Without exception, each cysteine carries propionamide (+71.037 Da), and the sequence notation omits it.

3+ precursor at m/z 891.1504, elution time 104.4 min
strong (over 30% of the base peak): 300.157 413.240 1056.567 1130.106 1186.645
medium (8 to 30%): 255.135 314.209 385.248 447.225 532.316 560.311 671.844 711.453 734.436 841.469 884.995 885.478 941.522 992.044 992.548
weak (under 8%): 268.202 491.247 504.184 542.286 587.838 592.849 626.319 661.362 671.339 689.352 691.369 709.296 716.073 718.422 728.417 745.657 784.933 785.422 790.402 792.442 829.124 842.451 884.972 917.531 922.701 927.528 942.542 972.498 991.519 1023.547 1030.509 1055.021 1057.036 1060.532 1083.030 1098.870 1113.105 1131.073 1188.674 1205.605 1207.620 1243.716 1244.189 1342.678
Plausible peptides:
1. N[+0.9840]AILFETISLIIHYDSEPNLLVR, probability 98%
Mods: deamidation on N1 | Formula: C123H195N29O37 | Calculated monoisotopic mass: 2670.4269 Da | Precursor error: +0.9 ppm | Intensity explained: 72% | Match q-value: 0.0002 | Protein match: AP-2 complex subunit alpha-1 (AP2A1, O95782) | Residues: 307-329
Fragment ions: b3+ = 300.157, internal ISL = 314.209, a4+ = 385.248, b4+ = 413.240, internal LFET = 491.247, a5+ = 532.316, b5+ = 560.311, a6+ = 661.362, b6-H2O+ = 671.339, y11++ = 671.844, b6+ = 689.352, y6+ = 711.453, y13++ = 784.933, b7+ = 790.402, y21+++ = 829.124, y14++ = 841.469, y15++ = 884.972, prec-NH3+++ = 885.478, y8+ = 927.528, y16++ = 941.522, b9-H2O+ = 972.498, y17++ = 992.044, y17++ isotope = 992.548, y18++ = 1056.567, y19++ = 1130.106, y20++ = 1186.645, y10+ = 1205.605, y11+ = 1342.678

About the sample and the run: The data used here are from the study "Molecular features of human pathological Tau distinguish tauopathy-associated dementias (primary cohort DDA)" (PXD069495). Sample organism: Homo sapiens. Cortex homogenised, sarkosyl-insoluble fraction isolated by ultracentrifugation, FASP trypsin digestion with acrylamide alkylation, C18 desalting; nanoElute C18 90 min gradient on timsTOF Pro in DDA-PASEF mode. Conditions of this sample: material: cerebral cortex; clinical group: Alzheimer disease; extract: sarkosyl-insoluble fraction. The protein sample was treated with trypsin for digestion. Acquired on timsTOF Pro.